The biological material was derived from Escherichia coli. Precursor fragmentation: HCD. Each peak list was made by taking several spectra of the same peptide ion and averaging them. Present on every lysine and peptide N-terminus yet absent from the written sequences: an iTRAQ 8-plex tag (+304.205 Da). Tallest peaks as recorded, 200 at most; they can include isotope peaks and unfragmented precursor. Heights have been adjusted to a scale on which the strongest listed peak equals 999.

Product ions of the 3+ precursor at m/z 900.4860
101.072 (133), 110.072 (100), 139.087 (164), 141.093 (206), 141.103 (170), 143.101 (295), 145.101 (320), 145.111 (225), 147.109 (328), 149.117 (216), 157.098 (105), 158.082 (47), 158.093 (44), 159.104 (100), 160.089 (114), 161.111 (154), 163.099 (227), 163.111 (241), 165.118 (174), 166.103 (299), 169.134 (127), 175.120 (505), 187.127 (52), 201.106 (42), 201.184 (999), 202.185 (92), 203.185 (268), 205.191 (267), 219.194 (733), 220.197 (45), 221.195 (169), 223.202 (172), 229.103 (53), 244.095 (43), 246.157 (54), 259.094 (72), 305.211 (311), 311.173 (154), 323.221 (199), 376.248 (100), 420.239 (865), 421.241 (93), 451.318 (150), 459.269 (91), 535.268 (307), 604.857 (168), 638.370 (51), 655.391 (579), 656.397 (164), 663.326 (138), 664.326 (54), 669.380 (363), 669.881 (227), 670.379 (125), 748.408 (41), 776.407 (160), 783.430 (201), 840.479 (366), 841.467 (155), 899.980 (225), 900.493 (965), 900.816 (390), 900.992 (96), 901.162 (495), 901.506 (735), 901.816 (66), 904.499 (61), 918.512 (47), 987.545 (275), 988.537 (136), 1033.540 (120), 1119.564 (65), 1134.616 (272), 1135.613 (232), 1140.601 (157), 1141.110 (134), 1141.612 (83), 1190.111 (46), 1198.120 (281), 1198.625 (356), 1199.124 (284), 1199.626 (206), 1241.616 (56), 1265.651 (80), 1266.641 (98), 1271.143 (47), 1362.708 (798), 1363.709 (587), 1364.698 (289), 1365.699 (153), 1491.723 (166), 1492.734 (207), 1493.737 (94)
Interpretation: N(+0.98)DQLKEPMFFGQPVNVAR
Est. probability: 99%
Modified residues: deamidation on N1
Calculated monoisotopic mass: 2698.4362 Da
Share of listed intensity explained: 55%
Bond coverage: 14 of 17
Organism: Escherichia coli
Order not shown by the fragments: G11-Q12, P13-V14, N15-V16
Assignments: immonium Q (101.072); y1-NH3+ (158.093); y1+ (175.120); y2+ (246.157); whole tag (305.211); int. PVN (311.173); b1+ (420.239); b1+ isotope (421.241); y4+ (459.269); b2+ (535.268); b5++ (604.857); y6-NH3+ (638.370); y6+ (655.391); y6+ isotope (656.397); b3+ (663.326); b3+ isotope (664.326); b6++ (669.380); b6++ isotope (669.881); b6++ 2nd isotope (670.379); a4+ (748.408); b4+ (776.407); y8+ (840.479); p+++ (900.493); p+++ isotope (900.816); p+++ 2nd isotope (901.162); p+++ 3rd isotope (901.506); y9+ (987.545); y9+ isotope (988.537); y10+ (1134.616); y10+ isotope (1135.613); y17++ (1140.601); y17++ isotope (1141.110); y17++ 2nd isotope (1141.612); y11+ (1265.651); y11+ isotope (1266.641); y12+ (1362.708); y12+ isotope (1363.709); y12+ 2nd isotope (1364.698); y12+ 3rd isotope (1365.699); y13+ (1491.723); y13+ isotope (1492.734); y13+ 2nd isotope (1493.737)